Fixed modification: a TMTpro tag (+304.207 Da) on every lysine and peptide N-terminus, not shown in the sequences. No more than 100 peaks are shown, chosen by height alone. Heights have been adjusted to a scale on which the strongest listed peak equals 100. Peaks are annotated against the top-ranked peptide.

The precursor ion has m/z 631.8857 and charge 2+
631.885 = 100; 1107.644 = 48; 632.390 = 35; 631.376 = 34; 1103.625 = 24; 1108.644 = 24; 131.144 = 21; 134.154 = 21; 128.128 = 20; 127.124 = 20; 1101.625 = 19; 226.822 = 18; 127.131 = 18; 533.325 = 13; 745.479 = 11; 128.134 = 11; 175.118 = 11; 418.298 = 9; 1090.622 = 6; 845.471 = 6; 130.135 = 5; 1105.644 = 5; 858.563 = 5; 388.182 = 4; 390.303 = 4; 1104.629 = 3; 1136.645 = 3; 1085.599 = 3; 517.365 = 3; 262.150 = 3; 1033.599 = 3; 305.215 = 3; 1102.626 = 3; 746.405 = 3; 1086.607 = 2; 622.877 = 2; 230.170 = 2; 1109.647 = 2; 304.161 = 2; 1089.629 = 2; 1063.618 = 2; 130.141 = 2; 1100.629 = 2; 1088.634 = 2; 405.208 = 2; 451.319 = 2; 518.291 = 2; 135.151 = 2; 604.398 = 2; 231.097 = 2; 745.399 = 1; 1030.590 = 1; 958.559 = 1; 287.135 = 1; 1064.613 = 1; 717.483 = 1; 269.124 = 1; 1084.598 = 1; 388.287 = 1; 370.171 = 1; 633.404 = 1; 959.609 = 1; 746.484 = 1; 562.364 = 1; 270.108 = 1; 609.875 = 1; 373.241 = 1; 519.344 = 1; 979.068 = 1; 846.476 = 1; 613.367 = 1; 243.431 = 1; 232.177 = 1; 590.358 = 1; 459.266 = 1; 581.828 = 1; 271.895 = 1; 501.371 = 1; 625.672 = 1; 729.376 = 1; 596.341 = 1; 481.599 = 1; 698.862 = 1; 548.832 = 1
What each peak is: 175.118 y1 +R; 304.161 y2 +E; 405.208 y3 +T; 518.291 y4 +L; 746.405 y6 +DL; 845.471 y7 +V; 418.298 b1 +I; 517.365 b2 +V; 745.479 b4 +DL; 858.563 b5 +L; 959.609 b6 +T; 287.135 y2-NH3; 388.182 y3-NH3; 613.367 y5-H2O; 729.376 y6-NH3; 390.303 a1; 604.398 a3; 717.483 a4; 622.877 precursor-H2O 2+; 631.885 precursor 2+; 305.215 whole tag; 127.124 reporter ion; 127.131 reporter ion; 128.128 reporter ion; 128.134 reporter ion; 130.135 reporter ion; 130.141 reporter ion; 131.144 reporter ion; 134.154 reporter ion; 135.151 reporter ion; 632.390 precursor 2+ isotope; 746.484 b4 isotope; 846.476 y7 isotope
Leading candidate: IVDLLTER
How sure: 99%
Modified residues: only the fixed ones; Cleavages seen: 6 of 7; Precursor neutral mass: 1261.757 Da

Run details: Digest: trypsin. The mass spectrometer used for acquisition was Orbitrap Fusion Lumos.